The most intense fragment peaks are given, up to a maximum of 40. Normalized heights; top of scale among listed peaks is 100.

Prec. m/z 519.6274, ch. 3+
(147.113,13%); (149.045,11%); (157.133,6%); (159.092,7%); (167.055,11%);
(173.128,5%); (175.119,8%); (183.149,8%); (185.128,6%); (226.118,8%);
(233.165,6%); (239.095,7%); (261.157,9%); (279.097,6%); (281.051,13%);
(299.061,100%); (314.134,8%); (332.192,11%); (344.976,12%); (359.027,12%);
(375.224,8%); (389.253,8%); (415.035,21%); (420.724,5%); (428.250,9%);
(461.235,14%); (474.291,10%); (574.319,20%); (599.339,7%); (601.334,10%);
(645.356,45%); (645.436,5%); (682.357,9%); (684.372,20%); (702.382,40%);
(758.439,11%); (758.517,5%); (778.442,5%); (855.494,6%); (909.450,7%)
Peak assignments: y1 147.113, int. LA-CO 157.133, int. LA 185.128, y2 261.157, int. PDT 314.134, y3 332.192, b3 389.253, y8^2 428.250, y4 461.235, y5 574.319, b5 601.334, y6 645.356, b6-H2O 684.372, b6 702.382, y7 758.439, y8 855.494
Peptide: KLFPDTPLALEANK [very strong]
PTMs: none | Calculated mass: 1555.8610 Da | Precursor error: -0.4 ppm | Matched intensity: 44% | Backbone bonds with an ion: 10 of 13 | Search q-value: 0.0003 | Source protein: Interleukin enhancer-binding factor 3 (Ilf3, Q9Z1X4) | Taxon: Mus musculus | Residues the ladder does not order: K1-F3, P4-D5

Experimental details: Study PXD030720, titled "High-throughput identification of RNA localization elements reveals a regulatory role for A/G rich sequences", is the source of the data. The sample analysed here came from Mus musculus. Sample details: material: RNA pull-down eluate from differentiated neuronal cell lysate; extract: desthiobiotinylated RNA affinity purification. Peptides were generated by digestion with trypsin. Instrument: Q Exactive HF. Fragment peaks have been charge-reduced to 1+ wherever their charge could be determined.